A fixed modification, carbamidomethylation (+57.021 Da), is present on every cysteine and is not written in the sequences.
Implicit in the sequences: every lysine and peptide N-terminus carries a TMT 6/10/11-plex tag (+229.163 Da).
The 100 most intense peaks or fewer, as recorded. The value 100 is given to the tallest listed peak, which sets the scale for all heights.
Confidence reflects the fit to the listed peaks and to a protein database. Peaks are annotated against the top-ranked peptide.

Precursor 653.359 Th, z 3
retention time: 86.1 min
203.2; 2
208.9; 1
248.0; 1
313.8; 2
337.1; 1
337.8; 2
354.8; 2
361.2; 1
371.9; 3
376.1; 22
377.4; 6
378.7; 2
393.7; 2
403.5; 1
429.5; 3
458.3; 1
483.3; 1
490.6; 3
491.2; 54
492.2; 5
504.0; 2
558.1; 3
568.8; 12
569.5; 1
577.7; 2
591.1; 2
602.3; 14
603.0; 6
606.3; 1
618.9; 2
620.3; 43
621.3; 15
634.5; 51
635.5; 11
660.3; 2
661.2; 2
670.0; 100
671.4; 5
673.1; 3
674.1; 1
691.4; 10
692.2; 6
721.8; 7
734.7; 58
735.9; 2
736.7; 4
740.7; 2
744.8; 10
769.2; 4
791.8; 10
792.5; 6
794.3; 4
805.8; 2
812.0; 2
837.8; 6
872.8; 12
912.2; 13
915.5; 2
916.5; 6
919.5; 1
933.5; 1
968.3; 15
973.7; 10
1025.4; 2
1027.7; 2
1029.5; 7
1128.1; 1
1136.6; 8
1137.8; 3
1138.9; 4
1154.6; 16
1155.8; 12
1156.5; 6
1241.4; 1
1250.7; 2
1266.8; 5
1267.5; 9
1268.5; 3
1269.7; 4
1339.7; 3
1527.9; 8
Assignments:
376.1: y1
620.3: y3
1267.5: y8
634.5: y8++
670.0: b9++
602.3: y3-H2O
1250.7: y8-NH3
691.4: y9++ or b4
791.8: b11++ or y11++
621.3: y3 iso1
1268.5: y8 iso1
Candidate: M[+15.9949]SLNERFTNMLK
Est. probability: 95%
Molecular formula: C79[13C]8H146N20[15N]2O24S2
Theoretical neutral mass: 1957.0531 Da
Cleavages seen: 3 of 11
Protein's organism: Homo sapiens

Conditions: Species of origin: Homo sapiens. Conditions of this sample: material: cell line lysate. Protease used: trypsin. Instrument: Orbitrap Fusion; fragmentation: CID. Fragment tolerance: 0.5 m/z.